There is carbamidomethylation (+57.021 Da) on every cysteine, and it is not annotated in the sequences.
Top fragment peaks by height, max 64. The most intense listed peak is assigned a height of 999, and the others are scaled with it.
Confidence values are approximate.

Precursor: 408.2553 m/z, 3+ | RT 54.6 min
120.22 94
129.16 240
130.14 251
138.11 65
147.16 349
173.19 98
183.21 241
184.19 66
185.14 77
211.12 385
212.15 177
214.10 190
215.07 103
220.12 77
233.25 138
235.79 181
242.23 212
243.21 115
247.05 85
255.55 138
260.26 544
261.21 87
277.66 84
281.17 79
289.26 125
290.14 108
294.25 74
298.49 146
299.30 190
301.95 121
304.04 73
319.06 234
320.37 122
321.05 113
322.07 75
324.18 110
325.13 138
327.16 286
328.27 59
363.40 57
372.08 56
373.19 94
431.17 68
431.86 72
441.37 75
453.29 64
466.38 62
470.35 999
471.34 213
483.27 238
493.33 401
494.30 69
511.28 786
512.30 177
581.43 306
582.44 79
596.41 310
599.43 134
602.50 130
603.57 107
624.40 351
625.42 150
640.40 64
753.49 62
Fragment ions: y1 +K (147.16), y2 +L (260.26), y3 +L (373.19), y4 +P (470.35), y4²⁺ (235.79), y5 +E (599.43), b2 +GR (214.10), b3 +L (327.16), b5 +PS (511.28), b6 +I (624.40), b7 +E (753.49), y1-H2O (129.16), y1-NH3 (130.14), y2-H2O (242.23), y4-NH3 (453.29), b5-H2O (493.33), a3 (299.30), y4 isotope (471.34), b5 isotope (512.30), b6 isotope (625.42)
Assignment: GRLPSIEPLLK, 0.99
Mods: none | Formula: C56H99N15O15 | Calculated monoisotopic mass: 1221.7445 Da | Precursor mass error: -0.4 ppm | Intensity explained: 53% | Order not shown by the fragments: G1-R2, P4-S5

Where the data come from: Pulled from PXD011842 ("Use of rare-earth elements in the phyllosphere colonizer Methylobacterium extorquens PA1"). The sample originates from Methylorubrum extorquens PA1. Digestion protease: trypsin. Data were collected with HCD fragmentation on Orbitrap Fusion. Fragment m/z values are accurate only to about 0.5.